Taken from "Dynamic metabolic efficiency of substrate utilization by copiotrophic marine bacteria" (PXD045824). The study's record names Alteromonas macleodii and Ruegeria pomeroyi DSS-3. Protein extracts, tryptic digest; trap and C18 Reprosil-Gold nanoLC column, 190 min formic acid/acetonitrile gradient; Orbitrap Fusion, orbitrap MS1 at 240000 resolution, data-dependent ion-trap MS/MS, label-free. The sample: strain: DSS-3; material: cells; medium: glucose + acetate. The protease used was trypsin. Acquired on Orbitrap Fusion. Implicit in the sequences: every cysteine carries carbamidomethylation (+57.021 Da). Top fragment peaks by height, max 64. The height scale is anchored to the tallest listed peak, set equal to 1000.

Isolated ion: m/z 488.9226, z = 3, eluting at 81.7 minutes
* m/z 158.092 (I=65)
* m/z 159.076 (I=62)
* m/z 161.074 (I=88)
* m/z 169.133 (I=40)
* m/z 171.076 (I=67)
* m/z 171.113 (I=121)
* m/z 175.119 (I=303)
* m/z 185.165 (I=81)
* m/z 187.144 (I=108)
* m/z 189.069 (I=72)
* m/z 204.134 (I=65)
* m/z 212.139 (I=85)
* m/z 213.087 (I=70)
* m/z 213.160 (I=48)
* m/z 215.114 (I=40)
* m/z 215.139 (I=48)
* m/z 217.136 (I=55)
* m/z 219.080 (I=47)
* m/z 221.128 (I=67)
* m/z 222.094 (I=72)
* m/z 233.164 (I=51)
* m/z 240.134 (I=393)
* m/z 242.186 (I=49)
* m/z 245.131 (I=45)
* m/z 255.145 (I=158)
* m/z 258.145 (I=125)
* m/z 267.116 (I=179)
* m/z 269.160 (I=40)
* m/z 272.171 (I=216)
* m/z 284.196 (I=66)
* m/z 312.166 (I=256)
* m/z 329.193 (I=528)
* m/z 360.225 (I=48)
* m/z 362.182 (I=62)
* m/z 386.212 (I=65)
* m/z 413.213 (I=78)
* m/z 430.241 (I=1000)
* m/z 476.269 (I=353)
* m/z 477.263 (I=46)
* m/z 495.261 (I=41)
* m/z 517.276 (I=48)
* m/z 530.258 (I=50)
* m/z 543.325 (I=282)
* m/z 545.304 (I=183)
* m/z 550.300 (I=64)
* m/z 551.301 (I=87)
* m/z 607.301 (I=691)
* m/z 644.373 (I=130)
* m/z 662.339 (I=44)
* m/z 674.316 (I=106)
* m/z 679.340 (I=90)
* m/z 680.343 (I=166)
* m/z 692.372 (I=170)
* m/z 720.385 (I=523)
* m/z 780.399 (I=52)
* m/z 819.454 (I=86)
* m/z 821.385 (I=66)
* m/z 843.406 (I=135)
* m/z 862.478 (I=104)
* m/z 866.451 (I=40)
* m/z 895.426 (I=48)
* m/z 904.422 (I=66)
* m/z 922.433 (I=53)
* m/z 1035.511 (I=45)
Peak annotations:
175.119  y1 +R
272.171  y2 +P
329.193  y3 +G
543.325  y5 +IT
644.373  y6 +T
189.069  b2 +GM
674.316  b6
821.385  b7 +F
922.433  b8 +T
1035.511  b9 +I
158.092  y1-NH3
255.145  y2-NH3
312.166  y3-NH3
413.213  y4-NH3
904.422  b8-H2O
161.074  a2
159.076  internal-TG
187.144  internal-TI-CO
215.139  internal-TI
217.136  internal-ML-CO
242.186  internal-LK
245.131  internal-ML
Candidates, best first:
1) GMLKDEFTITGPR | 0.99
Modifications: none
Formula: C64H105N17O20S
Theoretical neutral mass: 1463.7442 Da
Precursor mass error: +1.2 ppm
Matched intensity: 33%
Bond coverage: 8 of 12
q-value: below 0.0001
Neutral mass: 1463.746 Da